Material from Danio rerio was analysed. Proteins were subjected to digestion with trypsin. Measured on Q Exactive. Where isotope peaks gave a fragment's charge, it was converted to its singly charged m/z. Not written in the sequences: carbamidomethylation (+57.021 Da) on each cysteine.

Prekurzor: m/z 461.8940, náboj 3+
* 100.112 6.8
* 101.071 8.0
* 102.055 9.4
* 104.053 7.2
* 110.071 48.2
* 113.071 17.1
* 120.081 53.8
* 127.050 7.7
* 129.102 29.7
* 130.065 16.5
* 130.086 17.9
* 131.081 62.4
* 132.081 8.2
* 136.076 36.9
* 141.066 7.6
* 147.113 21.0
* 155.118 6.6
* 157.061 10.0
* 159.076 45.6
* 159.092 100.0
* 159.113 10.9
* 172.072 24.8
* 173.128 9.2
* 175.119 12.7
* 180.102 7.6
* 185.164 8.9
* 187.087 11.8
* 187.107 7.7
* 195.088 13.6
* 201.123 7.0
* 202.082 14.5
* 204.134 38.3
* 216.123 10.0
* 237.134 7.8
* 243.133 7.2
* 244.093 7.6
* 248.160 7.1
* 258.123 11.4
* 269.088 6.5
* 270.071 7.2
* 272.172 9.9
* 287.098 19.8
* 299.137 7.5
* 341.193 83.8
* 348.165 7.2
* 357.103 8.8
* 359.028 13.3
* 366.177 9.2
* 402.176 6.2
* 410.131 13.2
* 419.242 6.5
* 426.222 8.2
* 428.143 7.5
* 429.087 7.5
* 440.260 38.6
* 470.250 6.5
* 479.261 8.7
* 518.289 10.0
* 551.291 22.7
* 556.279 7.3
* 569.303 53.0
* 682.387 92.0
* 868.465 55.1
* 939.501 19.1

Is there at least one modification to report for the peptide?
No.

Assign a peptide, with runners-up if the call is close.
ASNGDAWLEVHGK
Confidence: almost certain

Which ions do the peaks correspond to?
m/z 102.055: immonium E
m/z 110.071: immonium H
m/z 129.102: y1-H2O
m/z 130.086: y1-NH3
m/z 131.081: a2
m/z 141.066: b2-H2O
m/z 147.113: y1
m/z 159.076: b2
m/z 159.092: immonium W
m/z 172.072: internal-NG
m/z 187.107: y2-NH3
m/z 195.088: internal-HG
m/z 202.082: internal-SN
m/z 204.134: y2
m/z 237.134: internal-VH
m/z 243.133: internal-LE
m/z 244.093: internal-GDA
m/z 258.123: internal-AW
m/z 287.098: internal-NGD
m/z 341.193: y3
m/z 348.165: internal-EVH-H2O
m/z 366.177: internal-EVH
m/z 426.222: y7-NH3++
m/z 428.143: b5-NH3
m/z 440.260: y4
m/z 470.250: y8++
m/z 479.261: internal-LEVH
m/z 551.291: y5-H2O
m/z 556.279: y10++
m/z 569.303: y5
m/z 682.387: y6
m/z 868.465: y7
m/z 939.501: y8

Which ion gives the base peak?
The peak at m/z 159.092 comes from immonium W, that is, the immonium ion of tryptophan.

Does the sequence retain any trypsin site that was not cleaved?
Missed sites: 0.